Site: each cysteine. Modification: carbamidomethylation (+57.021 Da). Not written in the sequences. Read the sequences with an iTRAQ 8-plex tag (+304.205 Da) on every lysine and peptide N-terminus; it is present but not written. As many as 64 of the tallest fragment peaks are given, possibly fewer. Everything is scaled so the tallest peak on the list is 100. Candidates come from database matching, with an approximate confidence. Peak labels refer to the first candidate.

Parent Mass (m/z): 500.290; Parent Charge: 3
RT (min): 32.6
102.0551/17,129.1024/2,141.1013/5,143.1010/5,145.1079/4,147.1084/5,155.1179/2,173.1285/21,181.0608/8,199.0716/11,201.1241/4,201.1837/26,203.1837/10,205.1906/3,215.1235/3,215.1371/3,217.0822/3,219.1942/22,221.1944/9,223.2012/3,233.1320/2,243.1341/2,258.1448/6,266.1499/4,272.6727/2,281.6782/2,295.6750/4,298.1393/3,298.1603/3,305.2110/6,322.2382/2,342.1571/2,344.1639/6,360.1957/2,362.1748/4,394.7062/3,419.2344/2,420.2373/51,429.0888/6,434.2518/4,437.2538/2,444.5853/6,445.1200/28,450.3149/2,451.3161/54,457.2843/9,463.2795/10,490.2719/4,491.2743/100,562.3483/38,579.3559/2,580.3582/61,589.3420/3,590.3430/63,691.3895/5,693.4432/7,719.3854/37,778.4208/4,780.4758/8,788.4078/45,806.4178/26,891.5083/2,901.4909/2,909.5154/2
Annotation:
451.3161: y1+ +K
580.3582: y2+ +E
693.4432: y3+ +I
780.4758: y4+ +S
909.5154: y5+ +E
420.2373: b1+ +D
491.2743: b2+ +A
590.3430: b3+ +V
719.3854: b4+ +E
806.4178: b5+ +S
281.6782: y2-H2O++
891.5083: y5-H2O+
788.4078: b5-H2O+
901.4909: b6-H2O+
463.2795: a2+
562.3483: a3+
691.3895: a4+
778.4208: a5+
173.1285: int. SI-CO
199.0716: int. ES-H2O
201.1241: int. SI
215.1371: int. IE-CO
217.0822: int. ES
243.1341: int. IE
102.0551: E immonium
305.2110: tag ion
Match: DAVESIEK (99%)
PTMs: only the fixed ones
Elemental formula: C51[13C]14H111N15[15N]2O22
Bonds covered: 7 of 7
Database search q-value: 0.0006
From protein: alpha-1,2-Mannosidase (Edem2, A6KI53)
Residues: 395-402
Observed mass: 1497.848 Da
Order taken from the database: none

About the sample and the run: The sample is from Rattus rattus. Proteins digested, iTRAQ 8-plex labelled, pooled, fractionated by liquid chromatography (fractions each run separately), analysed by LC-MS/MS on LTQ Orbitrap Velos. Sample conditions: material: INS-1E insulinoma cells; strain: INS-1E. The protease used was trypsin. Instrument: LTQ Orbitrap Velos (fragmentation by HCD).